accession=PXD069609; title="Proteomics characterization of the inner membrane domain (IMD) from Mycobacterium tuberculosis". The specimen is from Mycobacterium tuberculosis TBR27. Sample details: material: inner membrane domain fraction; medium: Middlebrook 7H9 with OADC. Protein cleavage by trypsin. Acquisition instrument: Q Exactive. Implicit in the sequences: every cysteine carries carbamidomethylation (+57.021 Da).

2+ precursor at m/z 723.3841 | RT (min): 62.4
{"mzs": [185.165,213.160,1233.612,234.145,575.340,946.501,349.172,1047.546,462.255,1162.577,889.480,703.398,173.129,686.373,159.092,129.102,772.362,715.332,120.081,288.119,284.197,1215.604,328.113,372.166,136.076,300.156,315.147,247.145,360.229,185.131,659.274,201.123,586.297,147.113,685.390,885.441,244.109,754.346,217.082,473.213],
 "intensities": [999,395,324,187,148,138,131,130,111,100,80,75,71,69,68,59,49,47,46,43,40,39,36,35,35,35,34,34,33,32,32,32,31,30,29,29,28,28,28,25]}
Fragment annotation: 129.102 y1-H2O, 147.113 y1, 159.092 Imm-W, 185.131 int. IA, 185.165 a2, 213.160 b2, 217.082 int. DT, 234.145 y2, 244.109 int. GW, 284.197 b3, 288.119 int. ADT, 300.156 int. IAD, 315.147 int. WQ, 349.172 y3, 372.166 int. GWQ, 462.255 y4, 473.213 int. TGWQ, 575.340 y5, 685.390 y6-H2O, 686.373 y6-NH3, 703.398 y6, 889.480 y7, 946.501 y8, 1047.546 y9, 1162.577 y10, 1215.604 y11-H2O, 1233.612 y11
Top hit: VIADTGWQLLDSK, firm, 99%
Mods: none; Calculated monoisotopic mass: 1444.7562 Da; Explained intensity: 87%; Bonds covered: 11 of 12; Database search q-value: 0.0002; Protein: ATP-dependent DNA helicase UvrD2 (uvrD2, P9WMP9); Protein positions: 112-124; Taxon: Mycobacterium tuberculosis; Neutral mass: 1444.754 Da; Stretches of unproven order: V1-I2